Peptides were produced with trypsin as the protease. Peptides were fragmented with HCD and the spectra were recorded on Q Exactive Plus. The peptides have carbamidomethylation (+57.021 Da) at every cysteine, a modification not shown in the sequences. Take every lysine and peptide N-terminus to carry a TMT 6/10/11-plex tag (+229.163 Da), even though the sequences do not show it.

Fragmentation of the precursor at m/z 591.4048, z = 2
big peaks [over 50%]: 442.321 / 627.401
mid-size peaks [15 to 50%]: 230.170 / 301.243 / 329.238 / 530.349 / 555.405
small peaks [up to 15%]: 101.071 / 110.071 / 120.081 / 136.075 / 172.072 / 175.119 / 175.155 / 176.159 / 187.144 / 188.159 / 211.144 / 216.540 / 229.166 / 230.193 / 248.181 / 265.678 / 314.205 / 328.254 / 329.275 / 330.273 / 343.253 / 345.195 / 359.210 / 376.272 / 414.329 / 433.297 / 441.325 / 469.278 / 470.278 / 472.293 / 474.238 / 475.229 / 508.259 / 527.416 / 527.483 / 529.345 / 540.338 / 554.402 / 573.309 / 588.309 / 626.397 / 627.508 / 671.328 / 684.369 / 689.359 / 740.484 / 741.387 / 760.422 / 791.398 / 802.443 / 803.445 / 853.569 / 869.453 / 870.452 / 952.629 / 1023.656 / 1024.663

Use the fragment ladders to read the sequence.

Precursor: m/z 591.4048; charge: 2+; neutral mass: 1180.795 Da.

y series, read from the C-terminus, starting from water plus a proton (19.018):
y1 376.272: +357.254 = K(+229.16)
y2 433.297: +57.025 = G
y3 530.349: +97.052 = P
y4 627.401: +97.052 = P
y5 740.484: +113.083 = L/I
y6 853.569: +113.085 = L/I
Last y -> MH+ (whole peptide): 328.23 = V with the terminal +229.16

The b-ion series, read from the N-terminus, with a start of 1.007 (one proton):
b1 329.238: +328.231 = V with the terminal +229.16
b2 442.321: +113.083 = L/I
b3 555.405: +113.084 = L/I

The match is VLLPPGK (calculated mass 1180.795 Da). The steps do not tell L from I, so the letters chosen there are not shown by the ladders.

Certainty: 0.99
Assigned peaks: 211.144 int. LP, 230.170 cleaved tag, 301.243 a1, 314.205 y4++, 329.238 b1, 376.272 y1, 414.329 a2, 433.297 y2, 442.321 b2, 527.416 a3, 530.349 y3, 555.405 b3, 627.401 y4, 740.484 y5, 853.569 y6